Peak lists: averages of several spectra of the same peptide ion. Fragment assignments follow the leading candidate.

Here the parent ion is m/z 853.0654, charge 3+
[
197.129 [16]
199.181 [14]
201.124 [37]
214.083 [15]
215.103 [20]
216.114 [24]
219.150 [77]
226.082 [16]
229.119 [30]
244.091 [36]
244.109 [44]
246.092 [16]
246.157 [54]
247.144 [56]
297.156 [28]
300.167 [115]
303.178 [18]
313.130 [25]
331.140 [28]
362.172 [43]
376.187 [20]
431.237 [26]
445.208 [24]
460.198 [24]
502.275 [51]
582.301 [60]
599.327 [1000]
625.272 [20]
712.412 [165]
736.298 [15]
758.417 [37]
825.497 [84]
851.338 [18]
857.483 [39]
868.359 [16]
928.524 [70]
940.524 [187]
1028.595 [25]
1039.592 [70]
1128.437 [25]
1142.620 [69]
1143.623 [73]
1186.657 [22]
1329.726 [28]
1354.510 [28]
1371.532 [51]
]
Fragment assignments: 201.124 internal-DL-28, 215.103 internal-VD, 219.150 internal-FV-28, 226.082 internal-NE-18, 229.119 internal-DL, 244.091 internal-NE, 244.109 b2, 246.092 internal-MN, 247.144 internal-FV, 297.156 internal-PAQ, 300.167 y5^2+, 303.178 y2, 313.130 b3-18, 331.140 b3, 362.172 internal-FVD, 376.187 internal-EFV, 431.237 y3, 460.198 b4-18, 502.275 y4, 582.301 y5-17, 599.327 y5, 625.272 b5, 712.412 y6, 825.497 y7, 851.338 b7-17, 868.359 b7, 940.524 y8, 1039.592 y9, 1128.437 b9, 1186.657 y10, 1354.510 b11-17, 1371.532 b11
Peptide call: GWSFFNEEMNEFVDLLPAQQR, secure, 99%
Calculated monoisotopic mass: 2556.1744 Da; Share of listed intensity explained: 83%; Cleavages seen: 14 of 20; Protein match: Glucose-1-phosphate adenylyltransferase (glgC, P0A6V1); Organism: Escherichia coli; Residues the ladder does not order: G1-W2, N6-E7, E8-M9, N10-E11, Q20-R21

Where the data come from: Biological source: Escherichia coli. These are HCD spectra.